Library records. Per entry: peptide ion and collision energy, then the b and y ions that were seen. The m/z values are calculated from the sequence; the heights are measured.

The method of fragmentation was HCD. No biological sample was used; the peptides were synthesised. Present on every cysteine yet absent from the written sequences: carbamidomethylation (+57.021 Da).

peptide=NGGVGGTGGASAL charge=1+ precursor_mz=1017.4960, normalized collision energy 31
690.342	100 = y9
728.332	69 = b10
328.162	62 = b4
543.252	53 = b7
576.299	53 = y7
229.093	47 = b3
475.251	44 = y6
385.183	40 = b5
633.320	38 = y8
886.401	36 = b12
815.364	31 = b11
600.274	27 = b8
290.171	24 = y3
657.295	22 = b9
442.204	20 = b6
846.432	18 = y11
903.453	18 = y12
418.230	11 = y5
203.139	9 = y2

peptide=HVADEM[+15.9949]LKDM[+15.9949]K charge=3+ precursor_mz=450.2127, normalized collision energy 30
294.148	100 = y2
237.135	99 = b2
528.245	70 = b9^2
423.199	65 = b4
552.241	51 = b5
556.752	40 = y9^2
147.113	31 = y1
537.270	21 = y4
650.354	20 = y5
699.277	17 = b6
409.175	13 = y3
812.361	12 = b7
606.286	11 = y10^2
463.720	6 = y7^2
308.172	5 = b3
399.198	4 = y6^2
470.731	4 = b8^2
521.233	4 = y8^2
1041.459	4 = y8
350.142	3 = b6^2

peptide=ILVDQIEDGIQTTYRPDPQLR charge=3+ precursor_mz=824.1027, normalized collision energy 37
513.314	100 = y4
227.175	27 = b2
772.913	18 = y13^2
175.119	10 = y1
894.947	8 = y15^2
830.426	6 = y14^2
951.489	6 = y16^2
1073.032	6 = y18^2
725.394	4 = y6
1015.519	3 = y17^2
1122.566	3 = y19^2
687.860	2 = y11^2
288.203	1 = y2
326.244	1 = b3
441.271	1 = b4
569.329	1 = b5
623.831	1 = y10^2

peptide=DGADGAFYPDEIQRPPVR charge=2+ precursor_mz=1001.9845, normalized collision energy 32
822.928	100 = y14^2
944.471	69 = y17^2
468.293	21 = y4
175.119	11 = y1
603.833	10 = y10^2
685.365	10 = y11^2
994.579	9 = y8
1206.659	9 = y10
487.178	5 = b6
634.247	5 = b7
758.899	5 = y12^2
244.093	4 = b3
794.418	4 = y13^2
797.310	4 = b8
1535.676	4 = b14
865.537	3 = y7
880.442	3 = y15^2
416.141	2 = b5
624.394	2 = y5
1109.606	2 = y9
1369.722	2 = y11
1828.850	2 = b17
173.056	1 = b2
359.120	1 = b4
1009.390	1 = b10
1516.791	1 = y12

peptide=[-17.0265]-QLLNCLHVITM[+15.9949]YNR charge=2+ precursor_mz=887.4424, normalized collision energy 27
813.392	100 = y6
862.424	90 = b7
1049.520	85 = y8
912.461	79 = y7
961.492	79 = b8
612.281	71 = b5
700.308	68 = y5
1074.576	53 = b9
718.842	40 = y11^2
452.250	28 = b4
525.263	22 = y8^2
661.833	22 = b11^2
775.384	19 = y12^2
1162.604	19 = y9
1322.660	14 = b11
175.119	13 = y1
338.207	12 = b3
599.261	12 = y4
1175.624	12 = b10
289.162	10 = y2
581.805	4 = y9^2
743.365	4 = b12^2
1485.723	4 = b12
1599.766	4 = b13

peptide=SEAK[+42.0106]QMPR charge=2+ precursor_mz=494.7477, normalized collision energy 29
772.413	100 = y6
531.271	71 = y4
217.082	51 = b2
272.172	45 = y2
701.376	39 = y5
403.212	32 = y3
386.710	19 = y6^2
351.192	17 = y5^2
175.119	14 = y1
288.119	9 = b3
458.225	7 = b4
586.283	4 = b5
901.456	1 = y7

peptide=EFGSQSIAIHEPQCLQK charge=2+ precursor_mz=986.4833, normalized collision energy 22
773.397	100 = y6
1039.499	98 = y8
1223.620	79 = y10
1199.569	67 = b11
902.440	50 = y7
1070.526	43 = b10
921.962	36 = y16^2
848.428	35 = y15^2
820.384	32 = b8
933.468	32 = b9
1152.583	32 = y9
913.431	25 = b16^2
819.917	18 = y14^2
749.346	16 = b7
275.171	15 = y2
1423.736	15 = y12
548.286	13 = y4
712.372	12 = y12^2
1697.795	12 = b15
388.255	11 = y3
1336.704	11 = y11
636.262	10 = b6
147.113	8 = y1

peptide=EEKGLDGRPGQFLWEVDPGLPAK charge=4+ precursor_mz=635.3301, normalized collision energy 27
582.361	100 = y6
714.367	65 = b13^2
871.928	45 = b15^2
291.684	43 = y6^2
697.388	43 = y7
807.407	41 = b14^2
657.826	36 = b12^2
315.203	35 = y3
796.456	29 = y8
925.499	22 = y9
584.291	16 = b11^2
1111.578	13 = y10
978.976	10 = b17^2
661.343	8 = y18^3
485.308	7 = y5
147.113	6 = y1
349.198	6 = y7^2
538.607	6 = b14^3
672.320	6 = b6
921.463	6 = b16^2
556.293	5 = y10^2
259.092	4 = b2
885.442	4 = b8
520.262	3 = b10^2
557.293	3 = b5
581.621	3 = b15^3
699.037	3 = y19^3
685.337	2 = b18^3

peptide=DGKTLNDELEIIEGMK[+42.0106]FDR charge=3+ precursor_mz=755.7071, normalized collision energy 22
795.382	100 = y6
924.424	74 = y7
614.806	54 = b11^2
1115.521	52 = b10
1037.508	39 = y8
1228.606	37 = b11
558.264	35 = b10^2
437.214	28 = y3
671.348	23 = b12^2
607.320	22 = y4
519.258	21 = y8^2
738.360	20 = y5
735.870	17 = b13^2
873.395	15 = b8
462.716	13 = y7^2
1150.593	13 = y9
290.146	12 = y2
575.800	10 = y9^2
764.380	10 = b14^2
986.479	10 = b9
493.743	8 = b9^2
914.953	6 = b16^2
175.119	5 = y1
369.684	5 = y5^2
398.195	5 = y6^2
1341.690	4 = b12

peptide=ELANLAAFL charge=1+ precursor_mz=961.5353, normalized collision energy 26
612.335	100 = b6
683.372	98 = b7
541.298	97 = b5
830.441	73 = b8
428.214	54 = b4
314.171	19 = b3
534.329	10 = y5
279.170	9 = y2
421.245	9 = y4
243.134	7 = b2
350.207	4 = y3
719.409	4 = y7

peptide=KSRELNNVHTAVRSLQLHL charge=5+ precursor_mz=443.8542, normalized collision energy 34
269.161	100 = y2
569.341	73 = y10^2
132.102	69 = y1
518.817	34 = y9^2
421.728	32 = b7^2
637.870	26 = y11^2
612.006	24 = b16^3
425.582	21 = y11^3
471.262	15 = b8^2
572.329	14 = y15^3
853.476	13 = b15^2
382.245	11 = y3
510.303	7 = y4
539.791	7 = b9^2
917.506	7 = b16^2
364.706	5 = b6^2
360.197	4 = b9^3
458.605	4 = y12^3
501.278	4 = b4
433.764	3 = y7^2
496.620	3 = y13^3
531.625	3 = b14^3
534.634	3 = y14^3
866.521	3 = y7
941.516	3 = b8
307.685	2 = b5^2
393.879	2 = b10^3
667.376	2 = y17^3
1036.626	2 = y9
216.134	1 = b2

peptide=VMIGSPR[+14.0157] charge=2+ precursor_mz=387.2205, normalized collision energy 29
543.325	100 = y5
430.241	63 = y4
231.116	21 = b2
674.365	21 = y6
189.135	7 = y1
286.187	4 = y2
373.219	4 = y3
272.166	2 = y5^2